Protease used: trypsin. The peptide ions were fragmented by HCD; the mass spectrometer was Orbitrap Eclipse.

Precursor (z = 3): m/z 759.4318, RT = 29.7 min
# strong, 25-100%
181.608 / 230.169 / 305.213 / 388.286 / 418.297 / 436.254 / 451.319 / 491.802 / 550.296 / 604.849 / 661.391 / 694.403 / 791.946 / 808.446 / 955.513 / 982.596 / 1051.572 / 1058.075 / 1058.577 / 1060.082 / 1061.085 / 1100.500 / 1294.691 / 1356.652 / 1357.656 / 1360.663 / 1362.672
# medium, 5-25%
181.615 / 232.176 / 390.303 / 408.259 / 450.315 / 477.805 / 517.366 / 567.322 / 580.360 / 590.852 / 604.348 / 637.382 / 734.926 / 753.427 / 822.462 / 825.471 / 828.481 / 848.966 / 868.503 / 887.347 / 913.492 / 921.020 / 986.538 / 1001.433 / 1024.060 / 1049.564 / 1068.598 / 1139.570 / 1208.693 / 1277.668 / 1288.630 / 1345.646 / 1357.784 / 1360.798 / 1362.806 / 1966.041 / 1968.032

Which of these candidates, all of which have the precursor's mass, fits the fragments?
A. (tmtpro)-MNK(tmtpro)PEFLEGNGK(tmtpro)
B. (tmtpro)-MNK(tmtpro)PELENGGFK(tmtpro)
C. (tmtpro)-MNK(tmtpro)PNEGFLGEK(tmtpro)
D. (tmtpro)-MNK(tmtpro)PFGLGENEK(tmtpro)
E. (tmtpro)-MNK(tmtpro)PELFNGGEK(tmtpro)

Candidate E: (tmtpro)-MNK(tmtpro)PELFNGGEK(tmtpro).

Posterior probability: 0.99
Ions assigned:
1294.691: y9
604.849: b5(2+)
305.213: cleaved tag
451.319: y1
491.802: b3(2+)
694.403: y4
808.446: y5
661.391: b6(2+)
955.513: y6
791.946: b8(2+)
436.254: b1
550.296: b2
982.596: b3
1051.572: y7-17
734.926: b7(2+)
1068.598: y7
637.382: y3
913.492: b11(2+)
408.259: a1
753.427: precursor-18(3+)
1277.668: y9-17
921.020: y11(2+)
580.360: y2
848.966: b10(2+)
1208.693: b5